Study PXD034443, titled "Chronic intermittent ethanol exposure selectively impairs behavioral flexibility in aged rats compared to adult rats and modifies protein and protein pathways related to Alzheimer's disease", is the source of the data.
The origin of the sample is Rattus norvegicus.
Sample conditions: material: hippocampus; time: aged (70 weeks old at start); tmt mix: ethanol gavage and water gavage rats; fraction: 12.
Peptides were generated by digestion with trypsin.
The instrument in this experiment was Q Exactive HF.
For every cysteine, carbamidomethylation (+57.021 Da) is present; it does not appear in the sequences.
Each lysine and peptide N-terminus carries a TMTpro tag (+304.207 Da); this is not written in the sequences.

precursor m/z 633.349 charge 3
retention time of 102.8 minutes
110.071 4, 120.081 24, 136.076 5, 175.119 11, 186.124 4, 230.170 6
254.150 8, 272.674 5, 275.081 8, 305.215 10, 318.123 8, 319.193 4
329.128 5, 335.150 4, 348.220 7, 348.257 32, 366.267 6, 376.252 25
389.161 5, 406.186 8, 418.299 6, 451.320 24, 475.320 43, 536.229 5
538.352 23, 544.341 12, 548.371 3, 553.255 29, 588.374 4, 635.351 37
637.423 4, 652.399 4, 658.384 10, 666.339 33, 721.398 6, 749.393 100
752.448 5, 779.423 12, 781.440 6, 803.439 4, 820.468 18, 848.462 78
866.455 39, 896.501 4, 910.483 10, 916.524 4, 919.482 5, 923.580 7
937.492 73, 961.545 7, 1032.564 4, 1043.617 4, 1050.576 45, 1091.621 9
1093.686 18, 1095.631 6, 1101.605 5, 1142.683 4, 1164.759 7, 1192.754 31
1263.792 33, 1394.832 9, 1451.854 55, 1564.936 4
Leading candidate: AVCNVIASLLFACR
Reliability: 99%
Runners-up: none
PTMs: only the fixed ones | Calculated monoisotopic mass: 1897.0239 Da | Share of listed intensity explained: 65% | Species: Rattus norvegicus | Precursor neutral mass: 1897.025 Da
Assigned peaks: 175.119 -> y1, 335.150 -> y2, 406.186 -> y3, 553.255 -> y4, 666.339 -> y5, 779.423 -> y6, 866.455 -> y7, 937.492 -> y8, 1050.576 -> y9, 376.252 -> b1, 475.320 -> b2, 635.351 -> b3, 749.393 -> b4, 848.462 -> b5, 961.545 -> b6, 318.123 -> y2-NH3, 389.161 -> y3-NH3, 536.229 -> y4-NH3, 919.482 -> y8-H2O, 1101.605 -> b8-H2O, 348.257 -> a1, 721.398 -> a4, 820.468 -> a5, 275.081 -> CN internal, 120.081 -> imm(F), 305.215 -> tag ion